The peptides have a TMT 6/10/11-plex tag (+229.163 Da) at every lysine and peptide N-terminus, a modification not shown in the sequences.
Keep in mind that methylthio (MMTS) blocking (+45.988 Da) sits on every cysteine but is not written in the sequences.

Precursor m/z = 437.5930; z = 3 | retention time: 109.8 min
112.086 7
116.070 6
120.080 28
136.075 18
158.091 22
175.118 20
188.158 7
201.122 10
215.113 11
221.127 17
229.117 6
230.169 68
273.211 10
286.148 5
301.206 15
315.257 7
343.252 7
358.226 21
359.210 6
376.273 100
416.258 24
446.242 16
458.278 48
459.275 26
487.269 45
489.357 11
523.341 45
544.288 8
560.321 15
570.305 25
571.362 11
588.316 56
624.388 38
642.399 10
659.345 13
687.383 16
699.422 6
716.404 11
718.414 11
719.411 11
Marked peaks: 120.08 -> immonium F; 201.12 -> int. TV; 230.17 -> cleaved tag; 273.21 -> a1; 301.21 -> b1; 358.23 -> b2; 376.27 -> y1; 459.28 -> a3; 487.27 -> b3; 523.34 -> y2; 560.32 -> a4; 570.31 -> b4-H2O; 588.32 -> b4; 624.39 -> y3; 687.38 -> b5
Top hit: AGETVTFK
Certainty: 99%
PTMs: only the fixed ones; Theoretical neutral mass: 1309.7647 Da; Precursor mass error: -5.8 ppm; Share of listed intensity explained: 62%; Bond coverage: 7 of 7; Protein's organism: Rattus norvegicus; Observed mass: 1309.757 Da

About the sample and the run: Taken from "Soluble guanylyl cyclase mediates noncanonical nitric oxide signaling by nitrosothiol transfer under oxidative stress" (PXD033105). Species in the dataset: Mus musculus and Rattus norvegicus. Protein digestion was performed with trypsin. Instrument | Q Exactive HF.